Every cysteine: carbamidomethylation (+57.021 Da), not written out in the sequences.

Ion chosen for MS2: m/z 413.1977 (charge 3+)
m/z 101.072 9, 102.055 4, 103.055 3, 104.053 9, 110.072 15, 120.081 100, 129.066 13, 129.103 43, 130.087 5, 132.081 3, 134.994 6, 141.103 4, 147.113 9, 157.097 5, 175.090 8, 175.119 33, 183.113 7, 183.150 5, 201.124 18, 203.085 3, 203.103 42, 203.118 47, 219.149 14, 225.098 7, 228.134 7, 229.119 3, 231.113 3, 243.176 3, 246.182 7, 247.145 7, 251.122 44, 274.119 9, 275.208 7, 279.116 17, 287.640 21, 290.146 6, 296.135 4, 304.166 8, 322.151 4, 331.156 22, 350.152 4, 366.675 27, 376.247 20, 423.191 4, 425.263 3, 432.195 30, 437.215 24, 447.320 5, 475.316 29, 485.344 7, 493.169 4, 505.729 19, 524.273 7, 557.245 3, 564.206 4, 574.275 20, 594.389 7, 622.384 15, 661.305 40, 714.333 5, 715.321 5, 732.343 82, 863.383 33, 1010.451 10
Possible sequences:
#1 AGVFMASHFDR, 0.99
Modifications: none
Chemical formula: C55H80N16O15S
Matched intensity: 71%
Order not fixed by the main ion series: A1-G2
Annotation: [(120.081, "immonium F"), (732.343, "y6"), (251.122, "internal FM-28"), (129.103, "internal GV-28"), (661.305, "y5"), (175.119, "y1"), (863.383, "y7"), (432.195, "y7^2+"), (366.675, "y6^2+"), (437.215, "y3"), (331.156, "y5^2+"), (287.640, "y4^2+"), (574.275, "y4"), (505.729, "y8^2+"), (279.116, "internal FM"), (110.072, "immonium H"), (219.149, "internal VF-28"), (129.066, "b2"), (1010.451, "y8"), (104.053, "immonium M"), (101.072, "a2"), (304.166, "internal GVF"), (175.090, "internal MA-28"), (247.145, "internal VF"), (225.098, "internal SH"), (228.134, "b3"), (290.146, "y2"), (157.097, "internal GV"), (715.321, "y6-17"), (714.333, "y6-18"), (322.151, "y5-18^2+"), (423.191, "y7-18^2+"), (296.135, "internal ASH"), (350.152, "internal FMA"), (203.085, "internal MA"), (557.245, "y4-17")]

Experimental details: The analysed material came from Homo sapiens. Sample details: material: bladder tissue; method: LC-MS/MS, Q Exactive HF. Dissociation method: HCD.